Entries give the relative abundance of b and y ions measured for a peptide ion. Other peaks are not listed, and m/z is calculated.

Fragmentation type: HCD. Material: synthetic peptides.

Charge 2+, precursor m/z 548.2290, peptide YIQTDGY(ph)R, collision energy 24
175.119 7 y1
277.155 60 b2
295.602 4 y4++
405.213 30 b3
410.155 48 y6++
418.149 2 y2
466.697 13 y7++
475.170 25 y3
506.261 2 b4
590.197 29 y4
621.288 4 b5
691.245 100 y5
819.303 68 y6
932.387 10 y7

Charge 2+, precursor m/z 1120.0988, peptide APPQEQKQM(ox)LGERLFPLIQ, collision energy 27
147.076 4 y1
169.097 19 b2
260.160 9 y2
266.150 2 b3
394.208 7 b4
470.297 60 y4
523.251 14 b5
617.366 10 y5
651.310 13 b6
779.405 13 b7
811.920 4 b14++
858.977 1 y14++
885.454 36 b15++
886.551 10 y7
907.463 7 b8
923.498 3 y15++
933.980 5 b16++
990.522 35 b17++
1015.594 15 y8
1036.054 43 y17++
1047.064 100 b18++
1054.499 4 b9
1072.615 17 y9
1084.580 57 y18++
1167.583 8 b10
1185.699 7 y10
1224.604 1 b11
1332.734 7 y11
1353.647 4 b12
1460.793 12 y12
1509.748 2 b13
1588.888 7 y13
1622.832 4 b14
1716.947 7 y14
1769.900 27 b15
1845.989 3 y15

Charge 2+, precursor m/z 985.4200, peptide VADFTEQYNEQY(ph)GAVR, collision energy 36
171.113 40 b2
175.119 73 y1
274.187 20 y2
286.140 100 b3
345.224 14 y3
402.246 39 y4
433.208 5 b4
645.276 46 y5
663.298 4 b6
773.334 30 y6
902.377 17 y7
1016.420 95 y8
1179.483 95 y9
1436.584 15 y11
1537.632 20 y12

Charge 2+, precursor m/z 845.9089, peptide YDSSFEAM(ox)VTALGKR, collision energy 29
175.119 31 y1
279.098 41 b2
360.235 52 y3
366.130 21 b3
473.319 21 y4
481.776 10 y9++
544.357 34 y5
546.298 3 y10++
600.230 3 b5
619.832 28 y11++
645.404 79 y6
663.348 31 y12++
706.864 100 y13++
729.273 10 b6
744.473 48 y7
764.377 34 y14++
800.310 10 b7
891.508 48 y8
947.345 7 b8
962.545 93 y9
1046.414 3 b9
1091.588 79 y10
1238.656 28 y11
1325.688 10 y12
1412.720 10 y13

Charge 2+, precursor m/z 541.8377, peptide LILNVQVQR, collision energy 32
175.119 6 y1
227.175 33 b2
303.178 6 y2
340.259 3 b3
402.246 10 y3
428.754 2 y7++
454.302 2 b4
530.305 27 y4
553.371 1 b5
629.373 22 y5
743.416 50 y6
856.500 100 y7
969.584 5 y8

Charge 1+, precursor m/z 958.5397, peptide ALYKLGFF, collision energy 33
166.086 2 y1
185.128 30 b2
313.155 6 y2
348.192 34 b3
476.287 22 b4
483.260 4 y4
589.371 100 b5
611.355 47 y5
646.392 46 b6
774.419 21 y6
793.461 27 b7

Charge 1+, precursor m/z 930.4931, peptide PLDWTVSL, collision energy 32
211.144 12 b2
219.134 3 y2
318.202 1 y3
326.171 100 b3
512.250 24 b4
613.298 25 b5
712.366 5 b6
799.398 3 b7

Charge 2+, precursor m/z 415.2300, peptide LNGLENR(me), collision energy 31
189.135 22 y1
228.134 17 b2
285.156 14 b3
303.178 32 y2
432.220 69 y3
545.304 18 y4
602.326 100 y5
716.369 67 y6

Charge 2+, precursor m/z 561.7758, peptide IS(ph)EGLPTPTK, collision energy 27
147.113 7 y1
248.160 3 y2
281.090 11 b2
345.213 43 y3
446.261 5 y4
467.154 5 b4
543.314 100 y5
580.238 2 b5
656.398 7 y6
713.419 27 y7
842.462 21 y8
1009.460 23 y9